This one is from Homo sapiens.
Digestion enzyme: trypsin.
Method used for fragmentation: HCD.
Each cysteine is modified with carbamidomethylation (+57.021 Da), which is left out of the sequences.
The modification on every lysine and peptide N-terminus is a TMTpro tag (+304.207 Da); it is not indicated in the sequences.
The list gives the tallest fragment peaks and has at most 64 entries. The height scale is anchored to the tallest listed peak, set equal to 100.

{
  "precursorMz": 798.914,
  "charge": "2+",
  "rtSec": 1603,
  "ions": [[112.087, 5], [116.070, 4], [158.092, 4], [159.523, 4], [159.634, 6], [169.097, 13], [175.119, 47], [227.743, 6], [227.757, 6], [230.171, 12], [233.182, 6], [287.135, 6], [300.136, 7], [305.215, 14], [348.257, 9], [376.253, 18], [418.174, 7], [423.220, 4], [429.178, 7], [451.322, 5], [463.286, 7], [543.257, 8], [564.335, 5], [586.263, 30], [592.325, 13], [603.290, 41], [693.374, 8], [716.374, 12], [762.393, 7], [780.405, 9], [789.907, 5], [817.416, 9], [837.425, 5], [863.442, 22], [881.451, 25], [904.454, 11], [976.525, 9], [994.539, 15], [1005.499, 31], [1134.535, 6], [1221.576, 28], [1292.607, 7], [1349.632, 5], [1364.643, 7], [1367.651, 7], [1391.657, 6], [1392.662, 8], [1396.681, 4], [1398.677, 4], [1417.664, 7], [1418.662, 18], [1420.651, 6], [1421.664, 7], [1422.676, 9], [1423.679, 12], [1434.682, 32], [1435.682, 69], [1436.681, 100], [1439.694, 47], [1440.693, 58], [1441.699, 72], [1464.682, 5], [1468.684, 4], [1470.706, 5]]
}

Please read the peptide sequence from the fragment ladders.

Precursor: m/z 798.914; charge: 2+; neutral mass: 1595.813 Da.

y ions, from the C-terminus, starting at water plus a proton (19.018):
y1 175.119: +156.101 = R
y? 603.290: +428.171 = a gap (residues unknown)
y? 716.374: +113.084 = L/I
y? 817.416: +101.042 = T
y? 904.454: +87.038 = S
y? 1005.499: +101.045 = T
y? 1134.535: +129.036 = E
y? 1221.576: +87.041 = S
Subtract the last y ion from the whole peptide (MH+): 375.24 = A with the terminal +304.21

b ladder as read from the N-terminus, with a proton (1.007) as the base:
b1 376.253: +375.246 = A with the terminal +304.21
b2 463.286: +87.033 = S
b3 592.325: +129.039 = E
b4 693.374: +101.049 = T
b5 780.405: +87.031 = S
b6 881.451: +101.046 = T
b7 994.539: +113.088 = L/I

The steps fix ASETSTL<gap 428.171>R, where a mass stands for residues that they leave open. Leu and Ile weigh the same, so both are written L.

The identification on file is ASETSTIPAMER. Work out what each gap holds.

428.171 Da is PAME, whose residues add up to 428.173.
Calculated mass 1595.815 Da; observed 1595.813 Da.

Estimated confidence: 99%
Peaks accounted for: {"y1": 175.119, "y5": 603.290, "y6": 716.374, "y7": 817.416, "y8": 904.454, "y9": 1005.499, "y10": 1134.535, "y11": 1221.576, "b1": 376.253, "b2": 463.286, "b3": 592.325, "b4": 693.374, "b5": 780.405, "b6": 881.451, "b7": 994.539, "y1-17": 158.092, "y2-17": 287.135, "y3-17": 418.174, "y5-17": 586.263, "b5-18": 762.393, "b6-18": 863.442, "b7-18": 976.525, "a1": 348.257, "a3": 564.335, "parent-18^2": 789.907, "int(PAM)": 300.136, "int(PAME)": 429.178, "immonium R-17": 112.087, "cleaved tag": 305.215}